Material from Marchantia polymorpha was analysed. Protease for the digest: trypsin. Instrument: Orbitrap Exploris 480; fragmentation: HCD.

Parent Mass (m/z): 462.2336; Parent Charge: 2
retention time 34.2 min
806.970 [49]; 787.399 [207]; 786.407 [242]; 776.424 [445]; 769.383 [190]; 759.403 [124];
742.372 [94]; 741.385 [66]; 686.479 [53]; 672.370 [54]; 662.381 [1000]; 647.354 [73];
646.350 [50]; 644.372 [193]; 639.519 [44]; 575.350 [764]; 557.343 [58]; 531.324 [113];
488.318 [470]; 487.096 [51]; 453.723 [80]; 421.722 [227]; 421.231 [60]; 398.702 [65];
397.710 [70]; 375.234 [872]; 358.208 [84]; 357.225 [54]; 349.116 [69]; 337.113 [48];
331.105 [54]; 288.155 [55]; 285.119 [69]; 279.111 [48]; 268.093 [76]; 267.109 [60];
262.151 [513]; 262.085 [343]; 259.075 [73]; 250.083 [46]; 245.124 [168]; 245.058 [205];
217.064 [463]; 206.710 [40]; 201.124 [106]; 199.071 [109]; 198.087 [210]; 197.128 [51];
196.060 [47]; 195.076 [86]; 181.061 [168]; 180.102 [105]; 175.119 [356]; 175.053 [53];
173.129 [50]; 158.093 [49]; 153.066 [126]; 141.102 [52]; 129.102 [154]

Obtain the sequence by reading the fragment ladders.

The uncharged mass of the precursor at m/z 462.2336 (2+) is 922.453 Da.

y series (read from the C-terminus; start 19.018, water plus a proton):
y1 175.119: +156.101 = R
y2 262.151: +87.032 = S
y3 375.234: +113.083 = L/I
y4 488.318: +113.084 = L/I
y5 575.350: +87.032 = S
y6 662.381: +87.031 = S
y7 776.424: +114.043 = N
How far from the last y ion to MH+? 147.04 = M(+15.99)

For the b series, read from the N-terminus and start from a proton (1.007):
b2 262.085: +261.078 = possibly M(+15.99) + N (order not shown)
b3 349.116: +87.031 = S

M(+15.99)NSSILSR, calculated mass 922.454 Da, is the peptide that was matched. These steps cannot tell L from I.

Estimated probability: 0.99
Explained peaks: y6 (662.381) | y3 (375.234) | y5 (575.350) | y2 (262.151) | y4 (488.318) | y7 (776.424) | y1 (175.119) | b2 (262.085) | b2-CH4SO (198.087) | b2-NH3 (245.058) | y6-H2O (644.372) | y2-NH3 (245.124) | y7-NH3 (759.403) | SI internal (201.124) | y3-NH3 (358.208) | precursor-NH3²⁺ (453.723) | b3 (349.116) | b3-CH4SO (285.119) | y5-H2O (557.343) | SSI internal (288.155) | y3-H2O (357.225) | b3-H2O (331.105) | SI-CO internal (173.129) | y1-NH3 (158.093)